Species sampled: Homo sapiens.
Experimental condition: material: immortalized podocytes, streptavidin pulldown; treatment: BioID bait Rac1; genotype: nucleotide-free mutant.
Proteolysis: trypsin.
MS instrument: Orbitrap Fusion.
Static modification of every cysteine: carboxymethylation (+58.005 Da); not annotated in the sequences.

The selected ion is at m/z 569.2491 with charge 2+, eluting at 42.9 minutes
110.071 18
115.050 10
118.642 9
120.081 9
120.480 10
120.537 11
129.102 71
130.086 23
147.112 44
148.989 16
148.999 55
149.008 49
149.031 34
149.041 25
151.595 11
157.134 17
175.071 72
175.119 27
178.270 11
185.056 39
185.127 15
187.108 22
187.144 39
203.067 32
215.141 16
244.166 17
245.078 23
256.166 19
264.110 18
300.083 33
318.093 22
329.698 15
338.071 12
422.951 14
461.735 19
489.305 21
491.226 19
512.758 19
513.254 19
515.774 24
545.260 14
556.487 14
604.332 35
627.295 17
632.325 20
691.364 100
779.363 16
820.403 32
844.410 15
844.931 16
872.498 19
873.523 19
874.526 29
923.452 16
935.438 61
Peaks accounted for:
ion	m/z
y1	147.11
y5	489.31
y6	604.33
y7	691.36
y8	820.40
y9	935.44
b2	203.07
b3	318.09
y1-H2O	129.10
y1-NH3	130.09
b2-H2O	185.06
b3-H2O	300.08
a2	175.07
Interpretation: DSDESDASALK
Assignment confidence: firm
PTMs: none
Calculated mass: 1136.4833 Da
Precursor mass error: +0.3 ppm
Matched intensity: 42%
Bond coverage: 6 of 10
From protein: Dedicator of cytokinesis protein 11 (DOCK11, Q5JSL3)
Protein positions: 672-682
Precursor neutral mass: 1136.484 Da